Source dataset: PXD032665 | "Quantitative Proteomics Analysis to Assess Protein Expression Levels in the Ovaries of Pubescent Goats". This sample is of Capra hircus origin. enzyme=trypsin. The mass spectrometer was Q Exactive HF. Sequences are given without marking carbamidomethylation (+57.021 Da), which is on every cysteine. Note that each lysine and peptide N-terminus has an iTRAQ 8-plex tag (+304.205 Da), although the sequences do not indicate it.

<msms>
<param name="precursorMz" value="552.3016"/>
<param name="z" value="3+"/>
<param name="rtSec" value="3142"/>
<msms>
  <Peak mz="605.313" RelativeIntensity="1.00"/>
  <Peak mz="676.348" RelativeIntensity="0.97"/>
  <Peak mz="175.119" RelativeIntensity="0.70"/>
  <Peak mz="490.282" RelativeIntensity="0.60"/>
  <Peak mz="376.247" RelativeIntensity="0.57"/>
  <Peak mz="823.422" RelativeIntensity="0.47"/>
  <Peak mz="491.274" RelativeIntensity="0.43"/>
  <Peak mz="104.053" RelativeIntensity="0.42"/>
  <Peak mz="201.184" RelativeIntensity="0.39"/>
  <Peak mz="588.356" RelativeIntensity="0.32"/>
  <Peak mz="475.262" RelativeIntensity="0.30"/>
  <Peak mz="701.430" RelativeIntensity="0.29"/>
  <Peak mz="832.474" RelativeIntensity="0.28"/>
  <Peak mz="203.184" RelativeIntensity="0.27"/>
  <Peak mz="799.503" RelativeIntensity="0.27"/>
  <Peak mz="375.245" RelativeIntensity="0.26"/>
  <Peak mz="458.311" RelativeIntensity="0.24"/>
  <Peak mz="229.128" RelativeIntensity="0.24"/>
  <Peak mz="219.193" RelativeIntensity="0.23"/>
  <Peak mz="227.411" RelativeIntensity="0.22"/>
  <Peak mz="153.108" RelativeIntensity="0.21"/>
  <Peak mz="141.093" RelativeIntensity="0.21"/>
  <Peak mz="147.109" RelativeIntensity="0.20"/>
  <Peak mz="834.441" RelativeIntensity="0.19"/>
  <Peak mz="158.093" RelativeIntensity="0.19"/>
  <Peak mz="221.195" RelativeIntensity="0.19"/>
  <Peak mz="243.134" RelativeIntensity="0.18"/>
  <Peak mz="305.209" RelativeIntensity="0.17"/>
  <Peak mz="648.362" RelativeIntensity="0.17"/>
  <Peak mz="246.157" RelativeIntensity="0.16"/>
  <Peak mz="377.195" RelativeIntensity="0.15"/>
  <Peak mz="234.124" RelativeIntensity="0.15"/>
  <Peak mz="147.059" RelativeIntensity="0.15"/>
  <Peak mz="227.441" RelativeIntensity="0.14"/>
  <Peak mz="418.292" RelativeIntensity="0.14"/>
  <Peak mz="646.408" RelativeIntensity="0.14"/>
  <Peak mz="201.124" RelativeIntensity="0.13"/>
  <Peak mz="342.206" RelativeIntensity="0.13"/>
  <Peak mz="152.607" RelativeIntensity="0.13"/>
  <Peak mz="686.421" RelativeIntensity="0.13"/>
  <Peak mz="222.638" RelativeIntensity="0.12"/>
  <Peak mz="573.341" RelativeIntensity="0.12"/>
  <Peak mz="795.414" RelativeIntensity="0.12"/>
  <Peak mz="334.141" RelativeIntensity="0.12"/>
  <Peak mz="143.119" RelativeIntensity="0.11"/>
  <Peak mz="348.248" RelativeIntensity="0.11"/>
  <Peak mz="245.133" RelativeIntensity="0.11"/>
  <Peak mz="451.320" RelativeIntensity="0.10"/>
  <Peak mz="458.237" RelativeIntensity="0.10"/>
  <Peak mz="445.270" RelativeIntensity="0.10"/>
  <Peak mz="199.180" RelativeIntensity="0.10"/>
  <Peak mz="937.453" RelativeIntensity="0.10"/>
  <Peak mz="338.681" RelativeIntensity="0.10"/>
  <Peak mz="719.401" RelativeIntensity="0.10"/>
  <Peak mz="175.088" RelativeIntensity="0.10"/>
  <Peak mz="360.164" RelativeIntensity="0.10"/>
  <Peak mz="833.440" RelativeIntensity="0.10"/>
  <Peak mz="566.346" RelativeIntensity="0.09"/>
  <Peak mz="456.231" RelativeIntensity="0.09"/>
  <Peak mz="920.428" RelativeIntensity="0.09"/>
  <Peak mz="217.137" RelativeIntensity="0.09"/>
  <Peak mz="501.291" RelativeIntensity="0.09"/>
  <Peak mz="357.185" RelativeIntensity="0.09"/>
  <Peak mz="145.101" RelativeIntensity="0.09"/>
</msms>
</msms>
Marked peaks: 175.119 = y1 +R; 246.157 = y2 +A; 475.262 = y4 +TQ; 588.356 = y5 +L; 701.430 = y6 +L; 832.474 = y7 +M; 490.282 = y8 2+ +F; 376.247 = b1 +A; 491.274 = b2 +D; 605.313 = b3 +N; 676.348 = b4 +A; 823.422 = b5 +F; 158.093 = y1-NH3; 229.128 = y2-NH3; 357.185 = y3-NH3; 458.237 = y4-NH3; 937.453 = b6-NH3; 348.248 = a1; 648.362 = a4; 217.137 = int ML-CO; 245.133 = int ML; 104.053 = M immonium
Top hit: ADNAFMLLTQAR
How sure: 99%
Theoretical neutral mass: 1653.8815 Da; Precursor mass error: +0.9 ppm; Cleavages seen: 10 of 11; Neutral mass: 1653.883 Da; Stretches of unproven order: T9-Q10